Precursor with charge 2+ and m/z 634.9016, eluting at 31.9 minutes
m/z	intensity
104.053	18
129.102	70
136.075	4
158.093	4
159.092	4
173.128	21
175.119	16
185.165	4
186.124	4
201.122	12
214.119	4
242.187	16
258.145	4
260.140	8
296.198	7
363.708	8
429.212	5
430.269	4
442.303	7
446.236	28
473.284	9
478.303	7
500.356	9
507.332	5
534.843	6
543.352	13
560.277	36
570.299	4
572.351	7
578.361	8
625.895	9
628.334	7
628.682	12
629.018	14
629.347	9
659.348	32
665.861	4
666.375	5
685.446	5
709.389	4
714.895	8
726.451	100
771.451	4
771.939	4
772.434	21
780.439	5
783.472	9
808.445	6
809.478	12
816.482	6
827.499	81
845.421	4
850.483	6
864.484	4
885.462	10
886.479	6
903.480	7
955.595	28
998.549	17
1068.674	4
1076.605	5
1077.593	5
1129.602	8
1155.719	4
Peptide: LSLKTPEVIIR
Confidence: almost certain, 99%
Formula: C58H105N15O16; Theoretical neutral mass: 1267.7864 Da; Precursor mass error: +1.8 ppm; Cleavages seen: 7 of 10; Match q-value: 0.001; Protein match: DNA-directed RNA polymerase subunit beta' (rpoC, B2UQY1); Species: Akkermansia muciniphila; Termini: one end was not made by the enzyme
Marked peaks: y1-NH3 (158.093), a2 (173.128), y1 (175.119), b2 (201.122), internal LK (242.187), b3-H2O (296.198), internal SLKT (430.269), b4 (442.303), y8²⁺ (478.303), y4 (500.356), y9²⁺ (534.843), b5 (543.352), y10²⁺ (578.361), parent-H2O²⁺ (625.895), y6 (726.451), y7 (827.499), y8 (955.595), y9 (1068.674), y10 (1155.719)

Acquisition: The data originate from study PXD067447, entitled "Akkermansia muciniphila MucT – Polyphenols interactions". The sample was taken from Akkermansia muciniphila ATCC BAA-835. Conditions of this sample: strain: MucT (ATCC BAA-835); material: cells; medium: basal medium; treatment: vehicle control; time: 12 h. Enzyme used for proteolysis: trypsin. Spectra were recorded on Orbitrap Exploris 480 using HCD fragmentation.